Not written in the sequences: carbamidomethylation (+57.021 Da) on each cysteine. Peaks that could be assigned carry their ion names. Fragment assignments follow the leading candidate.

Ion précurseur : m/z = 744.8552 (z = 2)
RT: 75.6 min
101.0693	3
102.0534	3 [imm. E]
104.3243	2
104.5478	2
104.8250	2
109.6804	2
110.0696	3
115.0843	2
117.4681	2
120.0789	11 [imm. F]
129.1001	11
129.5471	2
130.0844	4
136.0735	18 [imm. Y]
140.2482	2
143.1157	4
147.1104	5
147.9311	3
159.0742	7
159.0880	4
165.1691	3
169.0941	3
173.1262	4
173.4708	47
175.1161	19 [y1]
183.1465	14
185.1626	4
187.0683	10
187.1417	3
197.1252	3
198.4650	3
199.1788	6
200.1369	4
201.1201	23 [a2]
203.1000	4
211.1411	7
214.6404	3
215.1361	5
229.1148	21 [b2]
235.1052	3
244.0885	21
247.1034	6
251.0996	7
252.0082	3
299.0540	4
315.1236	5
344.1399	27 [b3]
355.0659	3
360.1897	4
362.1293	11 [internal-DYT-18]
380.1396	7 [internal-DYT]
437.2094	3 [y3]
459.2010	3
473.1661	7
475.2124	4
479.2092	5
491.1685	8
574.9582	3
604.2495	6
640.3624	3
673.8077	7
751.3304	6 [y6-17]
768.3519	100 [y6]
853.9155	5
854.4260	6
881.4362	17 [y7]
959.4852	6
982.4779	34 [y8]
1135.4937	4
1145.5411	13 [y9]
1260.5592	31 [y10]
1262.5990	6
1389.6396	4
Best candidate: VEDYTLPAYFDR
P(correct): 99%
Could also be: none close
Molecular formula: C69H97N15O22
Precursor mass error: +1.7 ppm
Bonds covered: 7 of 11
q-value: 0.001
Protein: Cytochrome c oxidase subunit 4 (ROHU_011334, A0A498LTU8)
Protein's organism: Labeo rohita
Measured neutral mass: 1487.696 Da

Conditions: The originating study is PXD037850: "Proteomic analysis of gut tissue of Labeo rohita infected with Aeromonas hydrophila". The sample was sourced from Labeo rohita. Experimental condition: material: intestine tissue; treatment: vehicle (PBS injection); time: 48 hours post infection. Digestion protease: trypsin. Mass spectrometer Orbitrap Fusion, fragmentation HCD.